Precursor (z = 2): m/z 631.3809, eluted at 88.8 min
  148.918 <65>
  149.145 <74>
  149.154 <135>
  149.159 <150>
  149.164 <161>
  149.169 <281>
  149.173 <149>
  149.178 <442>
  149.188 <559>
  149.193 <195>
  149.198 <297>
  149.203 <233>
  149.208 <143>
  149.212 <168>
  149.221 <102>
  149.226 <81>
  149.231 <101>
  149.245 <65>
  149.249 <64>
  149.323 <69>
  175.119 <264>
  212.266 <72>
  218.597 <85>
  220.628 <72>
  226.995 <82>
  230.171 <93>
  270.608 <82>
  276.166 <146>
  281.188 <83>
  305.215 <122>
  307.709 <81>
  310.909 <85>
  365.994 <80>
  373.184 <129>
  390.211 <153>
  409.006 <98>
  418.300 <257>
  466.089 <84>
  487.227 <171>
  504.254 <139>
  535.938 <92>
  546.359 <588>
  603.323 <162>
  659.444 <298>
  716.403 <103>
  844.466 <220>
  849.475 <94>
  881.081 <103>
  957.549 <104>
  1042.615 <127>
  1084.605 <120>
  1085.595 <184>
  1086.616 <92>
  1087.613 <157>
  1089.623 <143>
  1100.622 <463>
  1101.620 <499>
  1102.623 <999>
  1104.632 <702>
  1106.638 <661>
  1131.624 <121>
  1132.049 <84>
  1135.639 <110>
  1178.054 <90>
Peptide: [TMTpro]-LQIVNNTR, probability 99%
PTMs: a TMTpro tag on the N-terminus
Elemental formula: C48[13C]7H97N15[15N]2O16
Monoisotopic mass: 1260.7475 Da
Precursor mass error: -0.2 ppm
Intensity explained: 23%
From protein: Isoform 2 of Proto-oncogene tyrosine-protein kinase Src (Src, P05480-1)
Species: Mus musculus
Precursor neutral mass: 1260.747 Da
Order not fixed by the main ion series: none
Matched peaks: 175.119 -> y1; 276.166 -> y2; 305.215 -> intact tag; 373.184 -> y3-NH3; 390.211 -> y3; 418.300 -> b1; 487.227 -> y4-NH3; 504.254 -> y4; 546.359 -> b2; 603.323 -> y5; 659.444 -> b3; 716.403 -> y6; 844.466 -> y7

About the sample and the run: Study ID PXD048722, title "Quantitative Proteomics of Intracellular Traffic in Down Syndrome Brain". This one is from Mus musculus. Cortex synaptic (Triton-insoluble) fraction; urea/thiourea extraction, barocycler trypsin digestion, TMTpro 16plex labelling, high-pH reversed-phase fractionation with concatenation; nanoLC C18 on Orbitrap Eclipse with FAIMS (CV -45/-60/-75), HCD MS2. Recorded for this sample: strain: Ts65Dn x B6C3F1 offspring; material: cerebral cortex synaptic fraction; extract: Triton-insoluble synaptic fraction. Digestion protease: trypsin.